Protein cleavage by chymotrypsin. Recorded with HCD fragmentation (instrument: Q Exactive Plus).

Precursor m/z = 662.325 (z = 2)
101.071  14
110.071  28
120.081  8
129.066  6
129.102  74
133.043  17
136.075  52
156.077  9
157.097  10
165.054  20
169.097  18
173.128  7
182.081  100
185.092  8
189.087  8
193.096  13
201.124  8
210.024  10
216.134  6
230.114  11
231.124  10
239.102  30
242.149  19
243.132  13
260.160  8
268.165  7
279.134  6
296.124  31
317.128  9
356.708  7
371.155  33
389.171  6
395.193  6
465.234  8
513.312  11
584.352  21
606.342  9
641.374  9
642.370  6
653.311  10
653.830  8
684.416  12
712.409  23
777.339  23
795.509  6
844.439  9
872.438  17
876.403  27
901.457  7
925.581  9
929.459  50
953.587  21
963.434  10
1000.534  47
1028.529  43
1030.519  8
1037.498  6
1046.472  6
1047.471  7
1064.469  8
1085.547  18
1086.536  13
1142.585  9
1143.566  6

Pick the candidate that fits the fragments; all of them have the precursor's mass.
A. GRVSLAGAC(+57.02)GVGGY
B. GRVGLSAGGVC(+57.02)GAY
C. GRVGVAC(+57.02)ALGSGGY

Candidate A: GRVSLAGAC(+57.02)GVGGY. How many b and y ions does each candidate match? 14 for A, 3 for B and 6 for C.

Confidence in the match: 99%
Fragment matches: int(AG-CO) = 101.071 | int(AG) = 129.066 | int(GV-CO) = 129.102 | Imm-C(cam) = 133.043 | Imm-Y = 136.075 | int(GV) = 157.097 | int(SL-CO) = 173.128 | y1 = 182.081 | int(SL) = 201.124 | y2 = 239.102 | int(LAG) = 242.149 | y3 = 296.124 | int(C(+57.02)GV) = 317.128 | b8++ = 356.708 | y4 = 395.193 | b10++ = 465.234 | b5 = 513.312 | b6 = 584.352 | b7 = 641.374 | a8 = 684.416 | b8 = 712.409 | a9 = 844.439 | b9 = 872.438 | b10 = 929.459 | a11 = 1000.534 | b11 = 1028.529 | b12 = 1085.547